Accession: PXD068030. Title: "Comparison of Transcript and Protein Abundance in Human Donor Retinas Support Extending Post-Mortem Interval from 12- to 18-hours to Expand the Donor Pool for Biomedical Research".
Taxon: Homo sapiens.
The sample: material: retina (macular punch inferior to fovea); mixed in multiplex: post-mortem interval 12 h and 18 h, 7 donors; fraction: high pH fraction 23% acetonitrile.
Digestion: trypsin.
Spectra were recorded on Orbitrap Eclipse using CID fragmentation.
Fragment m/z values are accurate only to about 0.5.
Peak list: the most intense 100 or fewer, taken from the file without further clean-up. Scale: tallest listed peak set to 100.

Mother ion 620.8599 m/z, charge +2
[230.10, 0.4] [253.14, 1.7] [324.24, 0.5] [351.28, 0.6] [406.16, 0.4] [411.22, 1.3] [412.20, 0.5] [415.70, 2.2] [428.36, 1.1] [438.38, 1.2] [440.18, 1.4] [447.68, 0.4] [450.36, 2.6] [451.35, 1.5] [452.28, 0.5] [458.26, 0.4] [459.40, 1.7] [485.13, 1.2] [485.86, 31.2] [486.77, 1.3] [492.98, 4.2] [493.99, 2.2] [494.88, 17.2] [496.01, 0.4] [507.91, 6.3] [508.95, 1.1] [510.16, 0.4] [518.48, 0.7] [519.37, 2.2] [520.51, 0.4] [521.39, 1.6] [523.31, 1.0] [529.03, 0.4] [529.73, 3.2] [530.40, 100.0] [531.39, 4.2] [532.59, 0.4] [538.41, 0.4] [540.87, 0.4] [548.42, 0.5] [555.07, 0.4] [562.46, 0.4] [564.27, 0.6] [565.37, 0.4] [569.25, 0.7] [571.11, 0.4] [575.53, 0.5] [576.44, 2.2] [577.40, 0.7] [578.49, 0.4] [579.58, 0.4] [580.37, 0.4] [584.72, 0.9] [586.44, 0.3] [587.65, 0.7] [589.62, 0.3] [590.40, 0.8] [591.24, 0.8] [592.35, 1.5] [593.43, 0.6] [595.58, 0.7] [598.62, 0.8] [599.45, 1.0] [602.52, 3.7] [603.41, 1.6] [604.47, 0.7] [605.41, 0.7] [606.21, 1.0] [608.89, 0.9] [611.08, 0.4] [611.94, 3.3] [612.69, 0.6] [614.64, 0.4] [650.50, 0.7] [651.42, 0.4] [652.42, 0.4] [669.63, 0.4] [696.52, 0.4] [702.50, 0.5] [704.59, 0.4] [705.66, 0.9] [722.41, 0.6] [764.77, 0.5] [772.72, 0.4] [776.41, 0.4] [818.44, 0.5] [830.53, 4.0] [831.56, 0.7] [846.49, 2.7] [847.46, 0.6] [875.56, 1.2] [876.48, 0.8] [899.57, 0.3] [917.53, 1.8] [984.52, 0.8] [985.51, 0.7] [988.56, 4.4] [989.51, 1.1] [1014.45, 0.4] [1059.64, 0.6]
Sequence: [TMTpro]-TLTPISAAY
Match confidence: strong
Not ruled out: none
Modifications: a TMTpro tag on the N-terminus
Monoisotopic mass: 1239.7035 Da
Mass error: +1.4 ppm
Intensity explained: 15%
Backbone bonds with an ion: 3 of 8
Protein match: Bifunctional purine biosynthesis protein ATIC (ATIC, P31939)
Location: 295-303
Measured neutral mass: 1239.705 Da
Matched peaks: b2 = 519.37, b5 = 830.53, b7 = 988.56, b7(2+) = 494.88, b3-H2O = 602.52, precursor-H2O(2+) = 611.94, b2 iso1 = 520.51, b3-H2O iso1 = 603.41, b5 iso1 = 831.56, b7 iso1 = 989.51